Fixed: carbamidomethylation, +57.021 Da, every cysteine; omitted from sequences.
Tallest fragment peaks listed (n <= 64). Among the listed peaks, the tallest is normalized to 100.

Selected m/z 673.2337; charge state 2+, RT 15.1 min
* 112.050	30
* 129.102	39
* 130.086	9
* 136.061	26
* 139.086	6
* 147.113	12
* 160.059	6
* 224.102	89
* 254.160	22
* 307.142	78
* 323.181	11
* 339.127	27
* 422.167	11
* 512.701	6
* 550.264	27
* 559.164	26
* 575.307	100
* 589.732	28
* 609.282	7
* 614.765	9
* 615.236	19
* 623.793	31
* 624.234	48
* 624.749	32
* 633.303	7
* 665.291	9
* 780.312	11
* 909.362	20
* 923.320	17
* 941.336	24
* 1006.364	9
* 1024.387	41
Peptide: S(ph)PGDEDDKDCK
Assignment confidence: 99%
Formula: C48H77N14O27PS; Monoisotopic mass: 1344.4541 Da; Explained intensity: 53%; Bonds covered: 9 of 10; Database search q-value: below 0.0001; Measured neutral mass: 1344.453 Da; Order not shown by the fragments: P2-G3
Explained peaks: 147.113 (y1) | 307.142 (y2) | 422.167 (y3) | 550.264 (y4) | 665.291 (y5) | 780.312 (y6) | 909.362 (y7) | 1024.387 (y8) | 512.701 (y8 2+) | 589.732 (y10 2+) | 129.102 (y1-H2O) | 130.086 (y1-NH3) | 1006.364 (y8-H2O) | 224.102 (b3-H3PO4) | 339.127 (b4-H3PO4) | 941.336 (b9-H3PO4)

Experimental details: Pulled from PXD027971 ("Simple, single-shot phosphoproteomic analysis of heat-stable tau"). Organisms in this study: Macaca mulatta and Rattus norvegicus. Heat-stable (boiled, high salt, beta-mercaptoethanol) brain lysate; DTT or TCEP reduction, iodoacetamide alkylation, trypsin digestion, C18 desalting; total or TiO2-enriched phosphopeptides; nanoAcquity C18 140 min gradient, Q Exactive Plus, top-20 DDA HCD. Sample conditions: material: dorsolateral prefrontal cortex; time: 25.3 years of age; age group: aged; extract: heat-stable fraction, TiO2 phosphopeptide enrichment. Enzymatic digestion was performed using trypsin.